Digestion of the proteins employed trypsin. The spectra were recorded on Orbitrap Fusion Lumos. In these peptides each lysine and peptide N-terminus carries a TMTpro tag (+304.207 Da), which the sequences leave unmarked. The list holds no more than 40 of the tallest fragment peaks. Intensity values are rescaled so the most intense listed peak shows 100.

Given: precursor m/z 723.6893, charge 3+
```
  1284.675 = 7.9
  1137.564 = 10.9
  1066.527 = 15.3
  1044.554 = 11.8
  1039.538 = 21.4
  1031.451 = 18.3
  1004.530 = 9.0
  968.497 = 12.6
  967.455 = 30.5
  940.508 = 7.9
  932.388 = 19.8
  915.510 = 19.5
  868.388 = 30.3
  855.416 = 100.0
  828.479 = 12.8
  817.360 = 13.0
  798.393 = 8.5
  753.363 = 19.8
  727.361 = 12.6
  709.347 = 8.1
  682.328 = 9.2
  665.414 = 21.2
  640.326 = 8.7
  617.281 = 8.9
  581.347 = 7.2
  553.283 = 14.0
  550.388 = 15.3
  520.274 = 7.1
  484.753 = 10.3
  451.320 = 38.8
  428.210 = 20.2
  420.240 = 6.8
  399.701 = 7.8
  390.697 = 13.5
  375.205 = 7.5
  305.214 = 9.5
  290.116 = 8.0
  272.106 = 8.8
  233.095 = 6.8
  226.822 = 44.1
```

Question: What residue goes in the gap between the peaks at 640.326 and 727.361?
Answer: The match is serine (S): gap 87.035, residue mass 87.032.

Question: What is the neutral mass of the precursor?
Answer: First m/z − 1.00728, then × 3: 2168.046 Da.

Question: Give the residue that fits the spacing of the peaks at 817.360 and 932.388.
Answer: The gap amounts to 115.028; the matching residue is aspartate (D) at residue mass 115.027.

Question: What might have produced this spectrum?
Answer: GYDSAGLAVVDAEGHM[+15.9949]TR (confidence 0.99)

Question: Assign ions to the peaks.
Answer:
855.416  b6
967.455  y9-CH4SO
868.388  y8-CH4SO
1039.538  b8
753.363  y7-CH4SO
932.388  y8
1031.451  y9
1066.527  y10-CH4SO
553.283  y5-CH4SO
817.360  y7
968.497  b7
727.361  b4
1137.564  y11-CH4SO
305.214  tag ion
682.328  y6-CH4SO
617.281  y5
640.326  b3
798.393  b5
709.347  b4-H2O
940.508  a7

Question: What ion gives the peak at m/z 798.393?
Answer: The peak at m/z 798.393 comes from b5, that is, the first 5 residues (GYDSA), charge 1+.

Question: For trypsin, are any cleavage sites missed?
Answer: No, none.

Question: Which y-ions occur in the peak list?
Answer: y5, y7, y8 and y9.